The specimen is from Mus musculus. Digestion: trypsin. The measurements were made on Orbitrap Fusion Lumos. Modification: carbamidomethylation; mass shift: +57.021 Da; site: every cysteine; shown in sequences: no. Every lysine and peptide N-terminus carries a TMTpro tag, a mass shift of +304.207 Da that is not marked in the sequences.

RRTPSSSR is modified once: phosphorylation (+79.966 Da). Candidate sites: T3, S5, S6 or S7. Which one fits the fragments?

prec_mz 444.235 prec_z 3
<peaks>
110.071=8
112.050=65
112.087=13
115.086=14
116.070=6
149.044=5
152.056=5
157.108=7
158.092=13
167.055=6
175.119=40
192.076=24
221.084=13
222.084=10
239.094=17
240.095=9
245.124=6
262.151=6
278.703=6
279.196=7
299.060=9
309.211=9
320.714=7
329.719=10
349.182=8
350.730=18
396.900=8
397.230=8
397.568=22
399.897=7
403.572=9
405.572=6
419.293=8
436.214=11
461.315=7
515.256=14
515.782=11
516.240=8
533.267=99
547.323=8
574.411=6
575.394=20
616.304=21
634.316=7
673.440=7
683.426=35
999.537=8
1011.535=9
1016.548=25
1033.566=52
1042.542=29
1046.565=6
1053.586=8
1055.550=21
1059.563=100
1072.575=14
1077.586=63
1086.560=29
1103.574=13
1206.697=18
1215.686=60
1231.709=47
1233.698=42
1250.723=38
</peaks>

The ion evidence from y4 at 436.214 and y5 at 533.267 matches a modified T3 and not a modification on S5. The modification must be on T3, not on S6, to fit y3 at 349.182, y4 at 436.214 and y5 at 533.267. The observation of y3 at 349.182, y4 at 436.214 and y5 at 533.267 is consistent with T3 and inconsistent with S7. The modified residue is T3: RRT[Phospho]PSSSR.

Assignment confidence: 0.99
Peak assignments:
| m/z | ion |
|---|---|
| 175.119 | y1 +R |
| 262.151 | y2 +S |
| 349.182 | y3 +S |
| 436.214 | y4 +S |
| 533.267 | y5 +P |
| 461.315 | b1 +R |
| 309.211 | b2²⁺ +R |
| 157.108 | y1-H2O |
| 158.092 | y1-NH3 |
| 245.124 | y2-NH3 |
| 515.256 | y5-H2O |
| 516.240 | y5-NH3 |
| 616.304 | y6-H3PO4 |
| 350.730 | b3-H3PO4²⁺ |
| 112.087 | imm. R-NH3 |